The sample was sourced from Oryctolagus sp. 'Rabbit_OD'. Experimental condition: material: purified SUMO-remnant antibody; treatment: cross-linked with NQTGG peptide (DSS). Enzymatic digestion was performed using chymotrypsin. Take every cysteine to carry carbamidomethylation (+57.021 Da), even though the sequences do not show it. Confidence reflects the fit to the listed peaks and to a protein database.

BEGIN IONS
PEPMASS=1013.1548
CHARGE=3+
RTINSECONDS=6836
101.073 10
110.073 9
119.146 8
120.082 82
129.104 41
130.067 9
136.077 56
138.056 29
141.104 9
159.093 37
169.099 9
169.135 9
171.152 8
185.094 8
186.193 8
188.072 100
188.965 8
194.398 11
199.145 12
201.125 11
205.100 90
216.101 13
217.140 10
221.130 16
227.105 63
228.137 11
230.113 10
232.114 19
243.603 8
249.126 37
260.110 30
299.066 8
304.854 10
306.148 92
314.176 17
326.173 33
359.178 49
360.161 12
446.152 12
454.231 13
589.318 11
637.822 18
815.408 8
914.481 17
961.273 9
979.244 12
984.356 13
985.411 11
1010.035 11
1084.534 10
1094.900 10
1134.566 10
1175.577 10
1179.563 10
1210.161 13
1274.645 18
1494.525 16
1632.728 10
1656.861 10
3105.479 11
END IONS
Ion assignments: 205.10 y1, 306.15 y2, 589.32 b5, 815.41 b7, 914.48 b8, 1175.58 b10, 1274.65 b11, 637.82 b11++, 1179.56 b21++, 217.14 a2, 314.18 internal-VVD, 326.17 internal-PEV, 359.18 internal-CVV, 454.23 internal-PEVQ, 101.07 Imm-Q, 120.08 Imm-F, 159.09 Imm-W
Proposed peptide: MISRTPEVTCVVVDVSQDDPEVQFTW, 0.90
Mods: only the fixed ones
Elemental formula: C132H205N33O45S2
Share of listed intensity explained: 42%